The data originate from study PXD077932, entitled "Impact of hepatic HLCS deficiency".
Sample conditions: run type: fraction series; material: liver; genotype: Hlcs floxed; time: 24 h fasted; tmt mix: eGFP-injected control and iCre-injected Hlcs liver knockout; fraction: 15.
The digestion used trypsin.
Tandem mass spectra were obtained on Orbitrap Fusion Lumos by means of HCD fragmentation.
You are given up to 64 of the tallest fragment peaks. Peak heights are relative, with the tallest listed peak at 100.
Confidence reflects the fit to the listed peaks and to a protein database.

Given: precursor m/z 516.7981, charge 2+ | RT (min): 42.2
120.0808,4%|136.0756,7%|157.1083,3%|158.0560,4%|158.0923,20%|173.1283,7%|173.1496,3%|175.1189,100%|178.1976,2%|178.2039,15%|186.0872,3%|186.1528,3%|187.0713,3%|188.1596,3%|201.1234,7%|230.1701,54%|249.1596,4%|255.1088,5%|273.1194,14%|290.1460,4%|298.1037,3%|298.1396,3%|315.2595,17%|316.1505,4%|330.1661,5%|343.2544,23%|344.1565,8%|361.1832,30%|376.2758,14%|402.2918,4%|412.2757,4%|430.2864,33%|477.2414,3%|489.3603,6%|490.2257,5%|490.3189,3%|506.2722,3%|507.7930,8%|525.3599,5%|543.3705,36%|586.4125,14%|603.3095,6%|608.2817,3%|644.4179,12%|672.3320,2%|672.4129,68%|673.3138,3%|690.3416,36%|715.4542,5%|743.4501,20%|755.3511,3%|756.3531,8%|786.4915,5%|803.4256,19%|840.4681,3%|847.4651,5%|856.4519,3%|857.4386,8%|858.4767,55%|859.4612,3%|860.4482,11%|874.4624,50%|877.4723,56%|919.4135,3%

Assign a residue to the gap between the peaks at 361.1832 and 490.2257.
Gap 129.0425: glutamate (E), residue mass 129.0426.

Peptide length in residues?
It contains 7 residues.

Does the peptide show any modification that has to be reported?
Yes, this peptide has a TMT 6/10/11-plex tag on the N-terminus.

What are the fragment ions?
175.12 y_1 +R; 290.15 y_2 +D; 361.18 y_3 +A; 490.23 y_4 +E; 603.31 y_5 +L; 690.34 y_6 +S; 343.25 b_1 +[TMT6plex]-L; 430.29 b_2 +S; 543.37 b_3 +L; 672.41 b_4 +E; 743.45 b_5 +A; 858.48 b_6 +D; 157.11 y_1-H2O; 158.09 y_1-NH3; 273.12 y_2-NH3; 344.16 y_3-NH3; 672.33 y_6-H2O; 673.31 y_6-NH3; 412.28 b_2-H2O; 525.36 b_3-H2O; 840.47 b_6-H2O; 315.26 a_1; 402.29 a_2; 644.42 a_4; 715.45 a_5; 507.79 parent-H2O++; 173.13 int(SL-CO); 187.07 int(AD); 201.12 int(SL); 330.17 int(SLE); 230.17 intact tag

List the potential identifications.
[TMT6plex]-LSLEADR
Probability: 0.99

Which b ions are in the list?
b1, b2, b3, b4, b5 and b6.